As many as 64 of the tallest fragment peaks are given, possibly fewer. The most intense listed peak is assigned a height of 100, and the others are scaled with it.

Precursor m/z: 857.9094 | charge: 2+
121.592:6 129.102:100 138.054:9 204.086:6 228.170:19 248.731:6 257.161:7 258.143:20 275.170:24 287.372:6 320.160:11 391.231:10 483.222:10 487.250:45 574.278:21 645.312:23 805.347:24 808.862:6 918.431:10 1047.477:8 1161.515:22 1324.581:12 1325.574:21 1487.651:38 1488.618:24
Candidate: VKYYNELC(cam)ASPDQK
Probability correct: 99%
Not ruled out: none in contention
Modifications: carbamidomethylation on C8
Monoisotopic mass: 1713.8032 Da
Mass error: +0.6 ppm
Bonds covered: 10 of 13
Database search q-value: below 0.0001
Order not shown by the fragments: V1-K2, P11-D12, Q13-K14
Fragment annotation: y1-H2O+ at 129.102, b2+ at 228.170, y2-H2O+ at 257.161, y2-NH3+ at 258.143, y2+ at 275.170, b3+ at 391.231, y4+ at 487.250, y5+ at 574.278, y6+ at 645.312, y7+ at 805.347, y8+ at 918.431, y9+ at 1047.477, y10+ at 1161.515, y11+ at 1324.581, y12+ at 1487.651

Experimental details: Source species: Nasonia vitripennis. Proteins were cut into peptides with trypsin. Instrument used: Q Exactive HF.